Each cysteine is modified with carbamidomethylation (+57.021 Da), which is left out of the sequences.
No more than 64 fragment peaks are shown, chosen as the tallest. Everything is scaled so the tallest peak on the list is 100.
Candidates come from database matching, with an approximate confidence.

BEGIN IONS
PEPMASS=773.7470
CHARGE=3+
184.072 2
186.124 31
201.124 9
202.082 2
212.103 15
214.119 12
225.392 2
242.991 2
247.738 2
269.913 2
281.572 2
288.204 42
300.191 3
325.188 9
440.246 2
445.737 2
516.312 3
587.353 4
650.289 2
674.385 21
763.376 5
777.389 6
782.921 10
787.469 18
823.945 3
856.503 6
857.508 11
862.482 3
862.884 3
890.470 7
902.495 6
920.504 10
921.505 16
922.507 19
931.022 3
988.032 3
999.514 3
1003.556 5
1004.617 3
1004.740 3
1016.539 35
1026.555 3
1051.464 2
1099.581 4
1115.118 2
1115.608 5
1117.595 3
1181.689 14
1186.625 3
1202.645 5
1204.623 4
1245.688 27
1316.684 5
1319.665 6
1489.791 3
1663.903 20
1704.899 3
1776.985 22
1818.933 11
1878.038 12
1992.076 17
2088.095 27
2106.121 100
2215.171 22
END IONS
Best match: no peptide assigned
Measured neutral mass: 2318.219 Da

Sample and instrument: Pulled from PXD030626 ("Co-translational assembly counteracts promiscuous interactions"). organism=Saccharomyces cerevisiae. Cleavage enzyme: trypsin. Note that the instrument was Orbitrap Fusion Lumos. Fragments with a clear isotope pattern were recalculated as singly charged ions.